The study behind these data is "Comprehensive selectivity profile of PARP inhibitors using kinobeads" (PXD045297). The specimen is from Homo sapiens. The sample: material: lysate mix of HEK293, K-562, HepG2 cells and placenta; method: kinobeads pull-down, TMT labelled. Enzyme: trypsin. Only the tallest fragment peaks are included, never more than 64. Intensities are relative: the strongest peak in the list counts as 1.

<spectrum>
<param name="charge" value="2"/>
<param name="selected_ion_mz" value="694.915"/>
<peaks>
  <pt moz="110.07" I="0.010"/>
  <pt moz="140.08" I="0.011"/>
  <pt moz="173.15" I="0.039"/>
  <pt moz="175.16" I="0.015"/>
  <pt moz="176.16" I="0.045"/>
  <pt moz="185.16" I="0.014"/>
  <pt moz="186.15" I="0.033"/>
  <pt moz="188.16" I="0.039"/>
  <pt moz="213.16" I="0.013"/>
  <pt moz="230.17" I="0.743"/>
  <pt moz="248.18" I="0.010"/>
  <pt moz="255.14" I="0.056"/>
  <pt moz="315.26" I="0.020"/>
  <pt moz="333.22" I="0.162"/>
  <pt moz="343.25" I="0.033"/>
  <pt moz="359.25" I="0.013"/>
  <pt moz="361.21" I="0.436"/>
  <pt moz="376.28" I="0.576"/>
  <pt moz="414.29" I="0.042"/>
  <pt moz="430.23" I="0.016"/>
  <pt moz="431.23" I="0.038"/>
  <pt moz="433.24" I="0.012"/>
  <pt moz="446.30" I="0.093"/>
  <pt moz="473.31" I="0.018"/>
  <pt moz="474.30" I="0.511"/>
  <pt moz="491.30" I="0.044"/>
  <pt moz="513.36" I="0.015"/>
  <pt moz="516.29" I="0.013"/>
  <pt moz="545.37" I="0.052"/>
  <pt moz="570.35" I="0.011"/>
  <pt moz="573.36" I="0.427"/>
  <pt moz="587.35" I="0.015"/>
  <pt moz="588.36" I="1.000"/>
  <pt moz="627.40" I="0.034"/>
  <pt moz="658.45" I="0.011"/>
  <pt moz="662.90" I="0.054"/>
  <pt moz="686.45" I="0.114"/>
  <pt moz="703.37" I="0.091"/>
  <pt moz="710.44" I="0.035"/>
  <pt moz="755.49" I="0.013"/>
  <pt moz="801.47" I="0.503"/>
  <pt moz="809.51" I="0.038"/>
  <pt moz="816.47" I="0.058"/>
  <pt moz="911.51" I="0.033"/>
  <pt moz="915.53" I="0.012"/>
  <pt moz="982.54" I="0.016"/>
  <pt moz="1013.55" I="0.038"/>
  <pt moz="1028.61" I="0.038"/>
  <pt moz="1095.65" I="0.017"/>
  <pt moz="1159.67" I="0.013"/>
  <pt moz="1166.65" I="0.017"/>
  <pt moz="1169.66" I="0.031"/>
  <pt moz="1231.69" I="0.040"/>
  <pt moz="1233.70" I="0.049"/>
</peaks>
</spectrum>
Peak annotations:
185.16: int. LV-28
213.16: int. LV
230.17: intact tag
333.22: a1
359.25: y1-17
361.21: b1
376.28: y1
446.30: a2
474.30: b2
491.30: y2
545.37: a3
573.36: b3
588.36: y3
658.45: a4
686.45: b4
801.47: b5
915.53: y6
1013.55: b7
1028.61: y7
Rank 1: (+229.16)-MLVIDPDK(+229.16)
Match confidence: 99%
Not ruled out: none close
Mods: a TMT 6/10/11-plex tag on the N-terminus and a TMT 6/10/11-plex tag on K8
Formula: C57[13C]8H111N11[15N]2O17S
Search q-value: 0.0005
Protein's organism: Homo sapiens
Precursor neutral mass: 1387.815 Da
Residues whose order the peaks leave open: none